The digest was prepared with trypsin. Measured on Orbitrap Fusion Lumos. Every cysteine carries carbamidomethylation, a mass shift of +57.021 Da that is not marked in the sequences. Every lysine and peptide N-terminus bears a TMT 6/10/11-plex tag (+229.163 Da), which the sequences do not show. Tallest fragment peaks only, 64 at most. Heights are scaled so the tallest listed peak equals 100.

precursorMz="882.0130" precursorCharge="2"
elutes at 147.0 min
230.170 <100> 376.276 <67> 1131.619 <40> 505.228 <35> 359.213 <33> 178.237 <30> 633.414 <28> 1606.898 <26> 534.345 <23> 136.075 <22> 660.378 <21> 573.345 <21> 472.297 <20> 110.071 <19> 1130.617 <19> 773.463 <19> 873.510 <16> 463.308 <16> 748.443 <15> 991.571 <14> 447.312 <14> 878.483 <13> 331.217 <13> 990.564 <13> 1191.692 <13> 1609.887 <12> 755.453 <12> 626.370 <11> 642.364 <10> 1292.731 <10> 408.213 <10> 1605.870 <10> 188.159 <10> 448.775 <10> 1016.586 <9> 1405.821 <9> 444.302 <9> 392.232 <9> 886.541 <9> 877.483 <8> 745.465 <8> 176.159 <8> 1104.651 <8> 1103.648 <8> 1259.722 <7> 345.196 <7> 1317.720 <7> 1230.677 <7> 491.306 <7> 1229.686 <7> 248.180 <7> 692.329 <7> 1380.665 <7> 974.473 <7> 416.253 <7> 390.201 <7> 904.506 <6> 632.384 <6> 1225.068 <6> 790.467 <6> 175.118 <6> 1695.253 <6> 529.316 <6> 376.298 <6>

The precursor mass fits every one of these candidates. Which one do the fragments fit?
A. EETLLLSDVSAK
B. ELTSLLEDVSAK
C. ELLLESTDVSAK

B; ELTSLLEDVSAK. The counts of b and y ions that match are 8 for A, 16 for B and 9 for C.

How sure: 99%
Labelled peaks:
mz,ion
230.17,whole tag
331.22,a1
359.21,b1
376.28,y1
444.30,a2
447.31,y2
472.30,b2
534.35,y3
573.35,b3
632.38,a4
633.41,y4
642.36,b4-H2O
660.38,b4
745.47,a5
748.44,y5
755.45,b5-H2O
773.46,b5
873.51,p-NH3²⁺
877.48,y6
886.54,b6
990.56,y7
991.57,y7 13C
1103.65,y8
1104.65,y8 13C
1130.62,b8
1229.69,b9